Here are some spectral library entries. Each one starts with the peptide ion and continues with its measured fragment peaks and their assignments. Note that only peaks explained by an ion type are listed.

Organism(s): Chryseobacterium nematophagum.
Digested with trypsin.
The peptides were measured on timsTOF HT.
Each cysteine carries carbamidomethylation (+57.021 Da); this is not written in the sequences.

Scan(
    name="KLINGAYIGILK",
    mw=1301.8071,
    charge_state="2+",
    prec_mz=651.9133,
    mz=np.array([1302.816, 948.553, 1061.635, 930.542, 834.508, 1043.622, 706.451, 430.301, 760.435, 1174.720, 543.389, 260.197, 642.900, 355.268, 597.374, 873.522, 777.487, 337.258, 1015.628, 452.285, 406.174, 913.521, 743.410, 373.277, 1026.601, 1156.705, 931.522, 334.178, 284.197, 405.214]),
    height=np.array([100, 32, 28, 21, 17, 16, 12, 11, 11, 10, 7, 6, 6, 5, 5, 5, 5, 5, 4, 4, 3, 3, 3, 2, 2, 2, 2, 1, 1, 1]),
    ann=["precursor", "y9", "y10", "b9", "y8", "b10", "y6", "y4", "b7", "y11", "y5", "y2", "precursor-H2O(2+)", "b3", "b6", "b8", "y7", "b3-H2O", "a10", "b4-NH3", "int NGAY", "b9-NH3", "b7-NH3", "y3", "b10-NH3", "b11", "y9-NH3", "int YIG", "int IGI", "int GAYI"]
)
Assignment confidence: 0.99

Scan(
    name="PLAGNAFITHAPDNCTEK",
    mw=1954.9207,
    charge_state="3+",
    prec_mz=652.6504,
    mz=np.array([1955.931, 1745.799, 863.360, 1674.759, 873.398, 1858.877, 1093.586, 934.396, 536.231, 1172.500, 1503.694, 1285.590, 1617.724, 864.401, 885.481, 524.279, 1071.438, 809.374, 752.338, 436.221, 503.263, 868.468, 716.829, 784.425, 654.336, 845.346, 511.772]),
    height=np.array([100, 63, 29, 21, 20, 19, 17, 9, 8, 7, 6, 4, 3, 3, 3, 3, 3, 2, 2, 2, 2, 2, 2, 2, 2, 2, 1]),
    ann=["precursor", "y16", "y7", "y15", "y16(2+)", "y17", "b11", "y8", "y9(2+)", "y10", "y13", "y11", "y14", "y16-H2O(2+)", "b9", "b6", "y9", "y14(2+)", "y13(2+)", "b5-NH3", "b10-NH3(2+)", "b9-NH3", "y12(2+)", "b8", "b7-NH3", "y7-H2O", "b10(2+)"]
)
Assignment confidence: 0.99

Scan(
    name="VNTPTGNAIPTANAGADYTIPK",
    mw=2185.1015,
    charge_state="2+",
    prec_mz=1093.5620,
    mz=np.array([2186.112, 1318.666, 868.453, 1871.951, 1973.003, 755.365, 738.340, 1049.520, 850.445, 1431.743, 667.310, 684.332, 840.461, 736.388, 864.446, 244.166, 935.492, 737.355, 666.327, 1955.988, 1853.935, 621.356]),
    height=np.array([100, 23, 22, 15, 7, 6, 6, 3, 3, 2, 2, 2, 1, 1, 1, 1, 1, 1, 1, 1, 1, 1]),
    ann=["precursor", "y13", "b9", "y19", "y20", "b8", "b8-NH3", "y10", "b9-H2O", "y14", "b7-NH3", "b7", "a9", "y6", "y8", "y2", "y9", "b8-H2O", "b7-H2O", "y20-NH3", "y19-H2O", "y5"]
)
Assignment confidence: 0.99

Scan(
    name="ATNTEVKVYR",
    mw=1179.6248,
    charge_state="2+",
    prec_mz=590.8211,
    mz=np.array([1180.638, 1008.548, 894.507, 664.415, 565.347, 793.459, 1109.599, 581.817, 437.251, 990.542, 555.304, 499.215, 338.182, 495.778, 1092.571, 546.295, 548.322, 876.495, 991.524, 775.449, 388.184, 598.281, 496.264, 370.172, 776.433, 843.455, 647.387, 345.139]),
    height=np.array([100, 66, 55, 49, 48, 40, 26, 16, 15, 14, 13, 8, 7, 7, 6, 5, 5, 5, 5, 5, 4, 4, 3, 3, 3, 3, 3, 2]),
    ann=["precursor", "y8", "y7", "y5", "y4", "y6", "y9", "precursor-H2O(2+)", "y3", "y8-H2O", "y9(2+)", "b5-H2O", "y2", "y8-H2O(2+)", "y9-NH3", "y9-H2O(2+)", "y4-NH3", "y7-H2O", "y8-NH3", "y6-H2O", "b4", "b6-H2O", "y8-NH3(2+)", "b4-H2O", "y6-NH3", "b8", "y5-NH3", "int NTE"]
)
Assignment confidence: 0.99

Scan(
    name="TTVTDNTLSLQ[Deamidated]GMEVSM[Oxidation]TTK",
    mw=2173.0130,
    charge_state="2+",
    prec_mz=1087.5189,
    mz=np.array([1128.494, 682.348, 583.277, 1678.811, 811.381, 999.443, 1241.579, 846.423, 1872.865, 733.331, 942.430, 829.403, 1175.589, 829.417, 828.409, 715.325, 933.452, 716.311, 500.230, 977.961, 518.239, 615.274, 632.287, 2072.978]),
    height=np.array([100, 74, 70, 70, 68, 61, 56, 46, 44, 40, 33, 29, 28, 27, 25, 25, 23, 21, 19, 15, 15, 15, 14, 14]),
    ann=["y10", "y6", "y5", "b16", "y7", "y9", "y11", "b8", "y17", "b7", "y8", "b8-NH3", "b11", "b8-H2O M+1", "b8-H2O", "b7-H2O", "b9", "b7-NH3", "b5-H2O", "y18-NH3(2+)", "b5", "b6-NH3", "b6", "y19"]
)
Assignment confidence: 0.99